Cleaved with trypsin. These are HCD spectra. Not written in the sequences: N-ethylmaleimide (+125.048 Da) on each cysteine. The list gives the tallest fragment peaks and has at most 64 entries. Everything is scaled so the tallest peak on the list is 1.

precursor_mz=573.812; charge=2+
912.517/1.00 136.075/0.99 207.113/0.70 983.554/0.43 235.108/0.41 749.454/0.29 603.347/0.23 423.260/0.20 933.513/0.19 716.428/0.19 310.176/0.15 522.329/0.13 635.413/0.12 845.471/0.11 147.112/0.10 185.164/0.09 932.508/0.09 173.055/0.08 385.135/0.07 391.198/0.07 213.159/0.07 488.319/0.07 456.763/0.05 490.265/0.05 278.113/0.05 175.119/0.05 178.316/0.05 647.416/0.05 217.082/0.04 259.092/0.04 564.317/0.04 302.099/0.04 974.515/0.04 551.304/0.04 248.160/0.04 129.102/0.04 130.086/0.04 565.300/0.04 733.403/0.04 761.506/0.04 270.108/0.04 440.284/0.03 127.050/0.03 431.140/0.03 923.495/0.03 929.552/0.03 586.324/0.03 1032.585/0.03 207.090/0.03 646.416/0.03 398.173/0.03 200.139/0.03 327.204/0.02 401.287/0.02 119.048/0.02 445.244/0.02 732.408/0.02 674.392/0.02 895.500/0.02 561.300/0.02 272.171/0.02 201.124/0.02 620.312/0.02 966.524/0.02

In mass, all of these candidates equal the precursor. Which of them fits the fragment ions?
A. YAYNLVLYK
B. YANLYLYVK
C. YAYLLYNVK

Option A: YAYNLVLYK.

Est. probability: 99%
Peak labels: 147.11 [y(1)]; 310.18 [y(2)]; 423.26 [y(3)]; 522.33 [y(4)]; 635.41 [y(5)]; 749.45 [y(6)]; 912.52 [y(7)]; 456.76 [y(7)²⁺]; 983.55 [y(8)]; 235.11 [b(2)]; 398.17 [b(3)]; 129.10 [y(1)-H2O]; 130.09 [y(1)-NH3]; 895.50 [y(7)-NH3]; 966.52 [y(8)-NH3]; 207.11 [a(2)]; 565.30 [parent-NH3²⁺]; 185.16 [LV-CO internal]; 213.16 [LV internal]; 278.11 [YN internal]; 327.20 [NLV internal]; 391.20 [YNL internal]; 440.28 [NLVL internal]; 490.27 [YNLV internal]; 136.08 [imm. Y]
Probable co-eluting peptide: GDEELDSLIR [z=2] - 173.06 [b(2)]; 175.12 [y(1)]; 302.10 [b(3)]; 401.29 [y(3)]; 431.14 [b(4)]; 488.32 [y(4)]; 603.35 [y(5)]; 716.43 [y(6)]; 845.47 [y(7)]; 974.52 [y(8)]